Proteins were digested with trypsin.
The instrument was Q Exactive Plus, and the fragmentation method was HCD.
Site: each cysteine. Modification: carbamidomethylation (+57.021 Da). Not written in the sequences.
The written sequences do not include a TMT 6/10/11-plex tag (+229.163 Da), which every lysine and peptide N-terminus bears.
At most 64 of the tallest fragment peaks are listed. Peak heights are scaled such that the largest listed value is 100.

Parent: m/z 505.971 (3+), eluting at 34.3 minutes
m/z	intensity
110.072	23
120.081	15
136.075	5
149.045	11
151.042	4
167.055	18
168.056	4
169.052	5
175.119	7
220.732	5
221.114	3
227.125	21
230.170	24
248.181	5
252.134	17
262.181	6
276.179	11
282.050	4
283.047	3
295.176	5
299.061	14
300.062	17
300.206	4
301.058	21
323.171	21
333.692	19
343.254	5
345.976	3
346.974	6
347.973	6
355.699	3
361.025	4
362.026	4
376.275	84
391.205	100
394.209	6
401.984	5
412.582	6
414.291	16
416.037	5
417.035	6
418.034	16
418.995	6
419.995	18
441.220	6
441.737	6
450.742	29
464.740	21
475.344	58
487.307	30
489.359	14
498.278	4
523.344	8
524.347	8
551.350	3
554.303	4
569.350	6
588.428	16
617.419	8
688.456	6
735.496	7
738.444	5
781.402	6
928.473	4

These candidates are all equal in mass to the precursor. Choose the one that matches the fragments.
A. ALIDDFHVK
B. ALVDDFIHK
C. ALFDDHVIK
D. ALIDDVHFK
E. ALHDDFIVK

Choose E, ALHDDFIVK.

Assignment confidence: almost certain
Peak labels:
110.07	H immonium
120.08	F immonium
230.17	tag ion
276.18	b3++
333.69	b4++
376.28	y1
391.21	b5++
414.29	b2
464.74	b6++
475.34	y2
551.35	b3
588.43	y3
735.50	y4
781.40	b5
928.47	b6